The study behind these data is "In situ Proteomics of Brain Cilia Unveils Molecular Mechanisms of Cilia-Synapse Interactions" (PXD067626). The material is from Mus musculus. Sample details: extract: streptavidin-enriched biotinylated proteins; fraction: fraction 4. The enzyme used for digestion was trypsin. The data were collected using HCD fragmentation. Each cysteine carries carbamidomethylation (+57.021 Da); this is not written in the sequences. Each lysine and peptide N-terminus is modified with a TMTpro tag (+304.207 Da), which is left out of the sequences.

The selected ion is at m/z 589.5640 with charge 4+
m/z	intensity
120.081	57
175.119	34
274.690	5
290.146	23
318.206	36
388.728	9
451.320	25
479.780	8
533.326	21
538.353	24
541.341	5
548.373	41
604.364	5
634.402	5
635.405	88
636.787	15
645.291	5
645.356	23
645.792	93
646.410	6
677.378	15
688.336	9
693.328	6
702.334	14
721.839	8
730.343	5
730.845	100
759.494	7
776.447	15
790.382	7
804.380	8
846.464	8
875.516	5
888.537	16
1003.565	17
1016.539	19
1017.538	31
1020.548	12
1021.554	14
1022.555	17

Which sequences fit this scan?
VHSDSETDDIGFIPSK [secure]

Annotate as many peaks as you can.
imm F	120.08
y3²⁺	318.21
y1	451.32
y2	538.35
b2	541.34
y3	635.41
b9-H2O²⁺	636.79
b9²⁺	645.79
b10-H2O²⁺	693.33
b10²⁺	702.33
b11-H2O²⁺	721.84
b11²⁺	730.85
b12²⁺	804.38

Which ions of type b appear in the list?
b2, b9, b10, b11 and b12.

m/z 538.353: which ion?
m/z 538.353 is due to y2, that is, the last 2 residues (SK), charge 1+.

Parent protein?
Disks large homolog 4 (Dlg4, Q62108), residues 476 to 491.